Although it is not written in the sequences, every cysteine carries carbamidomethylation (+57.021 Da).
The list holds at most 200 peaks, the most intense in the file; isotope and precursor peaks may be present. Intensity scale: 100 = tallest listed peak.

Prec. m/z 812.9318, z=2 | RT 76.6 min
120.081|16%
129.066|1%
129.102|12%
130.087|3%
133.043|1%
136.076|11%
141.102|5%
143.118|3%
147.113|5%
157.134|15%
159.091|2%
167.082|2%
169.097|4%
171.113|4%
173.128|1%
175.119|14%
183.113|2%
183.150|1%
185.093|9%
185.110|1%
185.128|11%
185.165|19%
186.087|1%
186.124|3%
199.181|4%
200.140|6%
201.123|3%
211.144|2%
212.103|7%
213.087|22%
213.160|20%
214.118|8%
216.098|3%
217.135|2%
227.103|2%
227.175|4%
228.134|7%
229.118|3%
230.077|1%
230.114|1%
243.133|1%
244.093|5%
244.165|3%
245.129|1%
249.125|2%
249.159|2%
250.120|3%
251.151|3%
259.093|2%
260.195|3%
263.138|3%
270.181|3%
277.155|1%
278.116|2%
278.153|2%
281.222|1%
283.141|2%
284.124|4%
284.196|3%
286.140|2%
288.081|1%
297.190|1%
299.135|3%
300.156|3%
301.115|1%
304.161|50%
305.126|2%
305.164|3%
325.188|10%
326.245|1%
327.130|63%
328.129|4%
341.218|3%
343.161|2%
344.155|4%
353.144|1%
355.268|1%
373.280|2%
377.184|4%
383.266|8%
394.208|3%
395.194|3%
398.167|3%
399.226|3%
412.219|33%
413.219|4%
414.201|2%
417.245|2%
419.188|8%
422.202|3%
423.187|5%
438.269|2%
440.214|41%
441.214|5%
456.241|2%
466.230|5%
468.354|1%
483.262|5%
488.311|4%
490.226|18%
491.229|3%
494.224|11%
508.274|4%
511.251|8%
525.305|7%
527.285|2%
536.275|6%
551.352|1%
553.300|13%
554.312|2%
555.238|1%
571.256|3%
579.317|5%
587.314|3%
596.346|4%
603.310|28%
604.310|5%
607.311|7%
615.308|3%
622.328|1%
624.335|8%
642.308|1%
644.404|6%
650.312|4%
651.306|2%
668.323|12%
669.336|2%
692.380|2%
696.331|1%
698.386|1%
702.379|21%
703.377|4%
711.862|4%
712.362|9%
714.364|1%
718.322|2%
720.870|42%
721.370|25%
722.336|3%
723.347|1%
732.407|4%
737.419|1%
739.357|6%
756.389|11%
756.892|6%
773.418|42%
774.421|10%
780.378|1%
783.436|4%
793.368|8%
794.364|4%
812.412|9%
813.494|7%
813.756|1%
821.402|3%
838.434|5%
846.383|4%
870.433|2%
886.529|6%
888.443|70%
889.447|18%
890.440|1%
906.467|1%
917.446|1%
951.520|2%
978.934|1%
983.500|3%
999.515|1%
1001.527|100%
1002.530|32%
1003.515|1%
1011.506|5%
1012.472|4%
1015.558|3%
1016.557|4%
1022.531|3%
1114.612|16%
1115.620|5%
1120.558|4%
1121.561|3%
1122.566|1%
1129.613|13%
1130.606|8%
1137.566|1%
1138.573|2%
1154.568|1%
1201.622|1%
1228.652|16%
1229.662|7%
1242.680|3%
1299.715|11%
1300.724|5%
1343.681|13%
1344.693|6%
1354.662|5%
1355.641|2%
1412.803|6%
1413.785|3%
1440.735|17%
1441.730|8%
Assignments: 175.119 (y1); 304.161 (y2); 419.188 (y3); 490.226 (y4); 603.310 (y5); 702.379 (y6); 773.418 (y7); 888.443 (y8); 1001.527 (y9); 1114.612 (y10); 1228.652 (y11); 1343.681 (y12); 1440.735 (y13); 720.870 (y13++); 756.389 (y14++); 185.128 (b2); 511.251 (b5); 624.335 (b6); 737.419 (b7); 870.433 (y8-H2O); 711.862 (y13-H2O++); 712.362 (y13-NH3++); 494.224 (b5-NH3); 607.311 (b6-NH3); 157.134 (a2); 141.102 (internal AP-CO); 143.118 (internal AV-CO); 169.097 (internal AP); 171.113 (internal AV); 185.093 (internal PD-CO); 185.165 (internal VL-CO); 199.181 (internal IL-CO); 200.140 (internal NI-CO); 201.123 (internal LD-CO); 213.087 (internal PD); 213.160 (internal VL); 227.175 (internal IL); 228.134 (internal NI); 229.118 (internal LD); 230.077 (internal DN); 284.124 (internal APD); 284.196 (internal AVL); 286.140 (internal DAV); 300.156 (internal LDA); 327.130 (internal PDN); 341.218 (internal NIL); 343.161 (internal DNI); 398.167 (internal APDN); 399.226 (internal LDAV); 440.214 (internal PDNI); 553.300 (internal PDNIL); 668.323 (internal PDNILD); 305.164 (y2 M+1); 441.214 (internal PDNI M+1); 491.229 (y4 M+1); 604.310 (y5 M+1); 703.377 (y6 M+1); 721.370 (y13++ M+1); 756.892 (y14++ M+1); 774.421 (y7 M+1); 889.447 (y8 M+1); 1002.530 (y9 M+1); 1115.620 (y10 M+1); 1229.662 (y11 M+1); 1344.693 (y12 M+1); 1441.730 (y13 M+1)
First choice: IAPDNILDAVLADER (prob. 99%)
Calculated monoisotopic mass: 1623.8468 Da
Precursor error: +1.4 ppm
Explained intensity: 66%
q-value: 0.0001
Protein: Eukaryotic translation initiation factor 4 gamma 3 (PSYICH_LOCUS8672, A0A9P0GFD5)
Residues: 693-707
Observed mass: 1623.849 Da
Order not shown by the fragments: none

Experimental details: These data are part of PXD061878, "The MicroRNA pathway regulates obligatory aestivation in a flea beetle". The material is from Psylliodes chrysocephalus. Sample conditions: material: whole body, adult females (pool of 4). Protease: trypsin. Tandem mass spectra were obtained on Q Exactive by means of HCD fragmentation.